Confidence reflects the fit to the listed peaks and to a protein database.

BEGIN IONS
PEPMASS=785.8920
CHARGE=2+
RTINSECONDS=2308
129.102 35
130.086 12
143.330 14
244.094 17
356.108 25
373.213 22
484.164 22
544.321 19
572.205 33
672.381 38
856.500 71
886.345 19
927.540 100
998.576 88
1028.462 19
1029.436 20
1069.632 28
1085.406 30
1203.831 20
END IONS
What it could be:
* EEDQAAAALQALQGR (90%)
Modified residues: none | Calculated monoisotopic mass: 1569.7747 Da | Error: -3.3 ppm | Bonds covered: 5 of 14 | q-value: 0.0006 | Observed mass: 1569.769 Da
Peak identities: 244.094 is int(DQ), 356.108 is b3-H2O, 484.164 is b4-H2O, 544.321 is y5, 672.381 is y6, 856.500 is y8, 927.540 is y9, 998.576 is y10

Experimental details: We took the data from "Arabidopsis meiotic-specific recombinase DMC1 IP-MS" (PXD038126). The sample material stems from Arabidopsis thaliana. Conditions of this sample: treatment: anti-FLAG immunoprecipitation. Digestion protease: trypsin. Instrument: Orbitrap Fusion Lumos; fragmentation: HCD.